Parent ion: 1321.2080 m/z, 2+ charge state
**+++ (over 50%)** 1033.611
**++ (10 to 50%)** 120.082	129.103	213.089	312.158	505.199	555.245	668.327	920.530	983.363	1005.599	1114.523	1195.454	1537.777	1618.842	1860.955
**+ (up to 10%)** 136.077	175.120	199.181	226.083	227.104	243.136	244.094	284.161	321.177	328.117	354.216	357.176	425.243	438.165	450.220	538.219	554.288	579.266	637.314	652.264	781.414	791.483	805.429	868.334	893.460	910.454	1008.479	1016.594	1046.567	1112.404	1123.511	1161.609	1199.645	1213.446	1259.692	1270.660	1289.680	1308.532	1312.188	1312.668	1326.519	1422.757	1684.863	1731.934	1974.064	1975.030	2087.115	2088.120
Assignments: y3 at 321.177, y4 at 450.220, y5 at 579.266, y7 at 805.429, y9 at 1046.567, y10 at 1161.609, y11 at 1289.680, y14 at 1618.842, y15 at 1731.934, y16 at 1860.955, y17 at 1974.064, y18 at 2087.115, y21 2+ at 1199.645, b2 at 244.094, b5 at 555.245, b6 at 668.327, b7 at 781.414, b8 at 910.454, y1-H2O at 129.103, b2-H2O at 226.083, b4-H2O at 438.165, b5-NH3 at 538.219, precursor-H2O 2+ at 1312.188, precursor-NH3 2+ at 1312.668, internal-PDV at 312.158, internal-DQL at 357.176, internal-PDVL at 425.243, y18 M+1 at 2088.120
ID: ENPDVLIEISEIKDQLLLEESSK (prob. 99%)
Molecular formula: C115H193N27O43
Theoretical neutral mass: 2640.3746 Da
Explained intensity: 35%
Cleavages seen: 13 of 22
Protein's organism: Candida albicans
Observed mass: 2640.401 Da

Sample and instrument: The sample originates from Candida albicans. Proteins were proteolysed with trypsin. Acquisition: HCD on LTQ Orbitrap Elite.